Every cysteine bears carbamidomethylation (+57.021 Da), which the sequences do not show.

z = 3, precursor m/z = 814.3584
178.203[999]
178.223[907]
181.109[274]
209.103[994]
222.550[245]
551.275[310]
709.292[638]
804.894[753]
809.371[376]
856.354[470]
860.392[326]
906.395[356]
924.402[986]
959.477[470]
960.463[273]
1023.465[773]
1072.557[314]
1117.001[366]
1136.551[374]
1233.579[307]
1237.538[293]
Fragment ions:
* 809.37 = y(6)
* 924.40 = y(7) +D
* 1023.47 = y(8) +V
* 1136.55 = y(9) +L
* 1117.00 = y(19)^2
* 209.10 = b(2) +AH
* 709.29 = b(7)
* 856.35 = b(8) +F
* 906.40 = y(7)-18
* 1072.56 = y(9)-64
* 181.11 = a(2)
Peptide matches:
* AHGEGQEFSTTCLVDEEEM(ox)KK (prob. 90%)
Chemical formula: C100H157N27O40S2 | Calculated monoisotopic mass: 2440.0523 Da | Matched intensity: 55% | Bonds covered: 7 of 20 | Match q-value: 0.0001 | Order not fixed by the main ion series: A1-H2, G3-E7, S9-C12, E16-K21

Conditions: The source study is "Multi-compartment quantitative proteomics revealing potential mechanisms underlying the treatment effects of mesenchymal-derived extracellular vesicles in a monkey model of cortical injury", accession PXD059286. The analysed material came from Macaca mulatta. Conditions of this sample: material: depleted plasma; health: cortical injury of primary motor cortex; time: 14 days after injury (before second infusion). Proteolytic enzyme: trypsin. The fragmentation method was HCD, and the measurements were made on Orbitrap Fusion Lumos.